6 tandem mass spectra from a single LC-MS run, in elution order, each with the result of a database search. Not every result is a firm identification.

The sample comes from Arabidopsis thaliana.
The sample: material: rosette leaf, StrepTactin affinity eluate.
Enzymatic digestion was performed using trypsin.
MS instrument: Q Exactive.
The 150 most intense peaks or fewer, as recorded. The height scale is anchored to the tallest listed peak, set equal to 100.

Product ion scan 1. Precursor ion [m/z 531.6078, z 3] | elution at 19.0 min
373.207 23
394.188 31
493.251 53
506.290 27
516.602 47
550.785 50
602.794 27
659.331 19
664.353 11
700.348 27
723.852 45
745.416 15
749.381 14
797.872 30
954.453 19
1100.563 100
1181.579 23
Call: (cam)-HAQVPEEARELEK
Confidence: uncertain
Next best: H(cam)AQVPEEARELEK - outside chance
Same sequence; the site is what is uncertain.
Measured neutral mass: 1591.802 Da
Labelled peaks for the first candidate: y6 = 745.416 | y6++ = 373.207 | y9 = 1100.563 | y9++ = 550.785 | y11++ = 664.353 | b3 = 394.188 | b4 = 493.251 | b10++ = 602.794 | b11++ = 659.331 | b12++ = 723.852

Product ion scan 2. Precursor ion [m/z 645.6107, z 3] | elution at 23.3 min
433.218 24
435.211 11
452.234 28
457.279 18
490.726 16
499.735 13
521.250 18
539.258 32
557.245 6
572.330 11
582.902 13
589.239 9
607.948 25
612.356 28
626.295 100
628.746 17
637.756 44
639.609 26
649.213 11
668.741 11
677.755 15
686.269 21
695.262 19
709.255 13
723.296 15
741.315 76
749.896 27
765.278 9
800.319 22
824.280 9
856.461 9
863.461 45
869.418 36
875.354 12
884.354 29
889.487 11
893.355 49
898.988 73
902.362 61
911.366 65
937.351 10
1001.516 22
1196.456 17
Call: IGFDLDHDEKDSSYNR + an aluminium ion in place of three protons (+23.958 Da) (site open)
Confidence: probable
Measured neutral mass: 1933.810 Da
Labelled peaks: y3 = 452.234 | y4 = 539.258 | y5 = 626.295 | y6 = 741.315 | y7 = 869.418 | y7++ = 435.211 | y8++ = 499.735 | y10++ = 637.756 | y11++ = 695.262 | y15++ = 911.366 | b4 = 433.218 | b8 = 937.351 | y4-H2O = 521.250 | y6-H2O = 723.296 | y8-H2O++ = 490.726 | y10-H2O++ = 628.746 | y11-H2O++ = 686.269 | y13-H2O++ = 800.319 | y15-H2O++ = 902.362 | b10-NH3++ = 589.239 | precursor-H2O+++ = 639.609

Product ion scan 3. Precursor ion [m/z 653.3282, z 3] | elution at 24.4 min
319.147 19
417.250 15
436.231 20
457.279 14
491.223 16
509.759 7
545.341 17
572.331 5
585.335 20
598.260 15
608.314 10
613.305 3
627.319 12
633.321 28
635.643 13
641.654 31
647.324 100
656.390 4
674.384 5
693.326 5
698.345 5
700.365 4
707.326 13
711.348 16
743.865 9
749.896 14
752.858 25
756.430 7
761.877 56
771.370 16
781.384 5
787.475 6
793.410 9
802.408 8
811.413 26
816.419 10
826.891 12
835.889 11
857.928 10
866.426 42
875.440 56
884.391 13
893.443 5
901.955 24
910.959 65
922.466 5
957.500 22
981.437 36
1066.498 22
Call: HAQVPEEARELEKELR plus an aluminium ion in place of three protons (+23.958 Da), site not determined
Confidence: probable
Organism: Arabidopsis thaliana; Measured neutral mass: 1956.963 Da
Labelled peaks: y3 = 417.250 | y4 = 545.341 | y5 = 674.384 | y6 = 787.475 | y9++ = 572.331 | y12++ = 761.877 | y13++ = 811.413 | y14++ = 875.440 | y15++ = 910.959 | b4 = 436.231 | b12++ = 707.326 | b13++ = 771.370 | b14++ = 835.889 | y13-H2O++ = 802.408 | y15-H2O++ = 901.955 | b14-H2O++ = 826.891 | precursor-H2O+++ = 647.324

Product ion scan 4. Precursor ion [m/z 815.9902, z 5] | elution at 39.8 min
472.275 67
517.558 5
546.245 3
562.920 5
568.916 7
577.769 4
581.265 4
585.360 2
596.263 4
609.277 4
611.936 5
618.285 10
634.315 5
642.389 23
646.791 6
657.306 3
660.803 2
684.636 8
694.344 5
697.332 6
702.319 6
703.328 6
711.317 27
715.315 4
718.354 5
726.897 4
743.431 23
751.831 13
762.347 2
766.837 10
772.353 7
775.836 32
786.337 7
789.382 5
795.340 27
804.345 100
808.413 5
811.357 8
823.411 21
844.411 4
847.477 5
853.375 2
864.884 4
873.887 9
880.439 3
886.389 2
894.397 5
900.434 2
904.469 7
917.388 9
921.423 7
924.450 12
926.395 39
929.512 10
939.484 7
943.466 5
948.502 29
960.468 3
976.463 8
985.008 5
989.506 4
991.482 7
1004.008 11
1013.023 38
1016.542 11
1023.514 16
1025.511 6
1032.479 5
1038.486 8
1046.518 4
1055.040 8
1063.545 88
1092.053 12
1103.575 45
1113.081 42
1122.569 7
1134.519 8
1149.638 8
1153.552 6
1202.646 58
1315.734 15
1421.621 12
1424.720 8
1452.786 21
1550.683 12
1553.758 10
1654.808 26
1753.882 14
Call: GK(cam)EMSKAESETGEEGPM(ox)VTESDIQHIVSSWTGIPVEK
Confidence: outside chance
Next best: GKEMSK(cam)AESETGEEGPM(ox)VTESDIQHIVSSWTGIPVEK - outside chance; GKEM(cam)SKAESETGEEGPM(ox)VTESDIQHIVSSWTGIPVEK - outside chance; GKE(cam)MSKAESETGEEGPM(ox)VTESDIQHIVSSWTGIPVEK - outside chance
Same sequence; the site is what is uncertain.
Measured neutral mass: 4074.915 Da
Labelled peaks for the first candidate: y4 = 472.275 | y5 = 585.360 | y6 = 642.389 | y7 = 743.431 | y8 = 929.512 | y9 = 1016.542 | y10 = 1103.575 | y11 = 1202.646 | y12 = 1315.734 | y13 = 1452.786 | y13++ = 726.897 | y15++ = 847.477 | y17++ = 948.502 | y18++ = 1013.023 | y19++ = 1063.545 | y20++ = 1113.081 | b6 = 718.354 | b7 = 789.382 | b10 = 1134.519 | b11++ = 618.285 | b12++ = 646.791 | b13 = 1421.621 | b13++ = 711.317 | b14 = 1550.683 | b14++ = 775.836 | b14+++ = 517.558 | b15++ = 804.345 | b16+++ = 568.916 | b17++ = 926.395 | b19+++ = 684.636 | y17-H2O++ = 939.484 | y18-H2O++ = 1004.008 | y19-NH3++ = 1055.040 | b7-NH3 = 772.353 | b8-H2O = 900.434 | b11-H2O++ = 609.277 | b13-H2O++ = 702.319 | b14-H2O++ = 766.837 | b15-H2O++ = 795.340 | b17-H2O++ = 917.388

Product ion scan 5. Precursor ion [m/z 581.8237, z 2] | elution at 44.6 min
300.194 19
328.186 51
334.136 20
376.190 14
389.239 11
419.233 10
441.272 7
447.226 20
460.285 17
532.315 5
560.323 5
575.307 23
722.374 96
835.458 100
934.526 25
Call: DLVLSNFIIE
Confidence: favoured
Measured neutral mass: 1161.633 Da
Labelled peaks: y6 = 722.374 | y7 = 835.458 | y8 = 934.526 | b3 = 328.186 | b4 = 441.272 | a3 = 300.194

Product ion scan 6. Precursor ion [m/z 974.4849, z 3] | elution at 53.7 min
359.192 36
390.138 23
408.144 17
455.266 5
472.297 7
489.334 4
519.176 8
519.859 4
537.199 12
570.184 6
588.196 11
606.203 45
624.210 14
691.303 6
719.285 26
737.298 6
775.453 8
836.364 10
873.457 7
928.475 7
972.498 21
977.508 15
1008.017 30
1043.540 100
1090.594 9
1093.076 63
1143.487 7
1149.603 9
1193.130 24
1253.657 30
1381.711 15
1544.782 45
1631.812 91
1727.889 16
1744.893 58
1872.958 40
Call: (fo)-YTDESLVAAAQLSYQYISDRFLPDK
Confidence: favoured
Next best: YT(fo)DESLVAAAQLSYQYISDRFLPDK - outside chance
Same sequence; the site is what is uncertain.
Organism: Arabidopsis thaliana; Measured neutral mass: 2920.433 Da
Labelled peaks for the first candidate: y3 = 359.192 | y6 = 775.453 | y8 = 977.508 | y9 = 1090.594 | y10 = 1253.657 | y11 = 1381.711 | y12 = 1544.782 | y13 = 1631.812 | y14 = 1744.893 | y15 = 1872.958 | y16++ = 972.498 | y17++ = 1008.017 | y18++ = 1043.540 | y19++ = 1093.076 | y20++ = 1149.603 | y21++ = 1193.130 | b3 = 408.144 | b5 = 624.210 | b6 = 737.298 | b7 = 836.364 | y7-NH3 = 873.457 | y14-NH3 = 1727.889 | y15-NH3++ = 928.475 | b3-H2O = 390.138 | b4-H2O = 519.176 | b5-H2O = 606.203 | b6-H2O = 719.285